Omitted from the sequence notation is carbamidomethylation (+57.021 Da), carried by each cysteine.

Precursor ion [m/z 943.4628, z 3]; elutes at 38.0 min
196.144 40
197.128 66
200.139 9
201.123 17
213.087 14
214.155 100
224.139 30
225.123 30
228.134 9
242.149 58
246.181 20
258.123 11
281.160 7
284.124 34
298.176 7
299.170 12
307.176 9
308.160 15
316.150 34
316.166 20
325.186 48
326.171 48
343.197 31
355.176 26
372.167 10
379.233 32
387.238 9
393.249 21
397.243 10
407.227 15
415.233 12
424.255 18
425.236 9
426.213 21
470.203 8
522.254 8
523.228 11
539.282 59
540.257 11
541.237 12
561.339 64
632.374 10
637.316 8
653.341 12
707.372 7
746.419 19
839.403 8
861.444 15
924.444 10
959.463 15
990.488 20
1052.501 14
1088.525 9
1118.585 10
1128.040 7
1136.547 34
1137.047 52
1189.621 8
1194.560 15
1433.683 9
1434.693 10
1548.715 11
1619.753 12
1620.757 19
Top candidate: QLTVDPAWANLADDEAKEDNAPAFVK (prob. 0.99)
Chemical formula: C125H190N32O43
Calculated mass: 2827.3665 Da
Backbone bonds with an ion: 17 of 25
Residues the ladder does not order: Q1-L2, V4-D5, P6-A7, A9-L11, D14-E15, P22-A23, V25-K26
Marked peaks:
- y3++, 197.128
- internal AK, 200.139
- internal TV, 201.123
- internal DP, 213.087
- a2, 214.155
- b2-H2O, 224.139
- b2-NH3, 225.123
- internal NL, 228.134
- b2, 242.149
- y2, 246.181
- internal AW, 258.123
- internal DPA, 284.124
- internal ANL, 299.170
- internal TVD, 316.150
- internal PAF, 316.166
- b3-H2O, 325.186
- b3-NH3, 326.171
- b3, 343.197
- internal PAW, 355.176
- internal WAN, 372.167
- y3, 393.249
- internal PAFV, 415.233
- b4-H2O, 424.255
- b4-NH3, 425.236
- internal PAWA, 426.213
- internal DPAW, 470.203
- b5-H2O, 539.282
- internal PAWAN, 540.257
- y5, 561.339
- y6, 632.374
- b6-NH3, 637.316
- internal PAWANL, 653.341
- b7-H2O, 707.372
- y7, 746.419
- y8, 861.444
- y18++, 959.463
- y9, 990.488
- y19++, 1052.501
- y10, 1118.585
- y21-NH3++, 1128.040
- y21++, 1136.547
- y21++ M+1, 1137.047
- y11, 1189.621
- y13, 1433.683
- y13 M+1, 1434.693
- y14, 1548.715
- y15, 1619.753
- y15 M+1, 1620.757

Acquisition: Proteins were proteolysed with trypsin. Fragmentation was carried out by HCD, with Q Exactive as the instrument.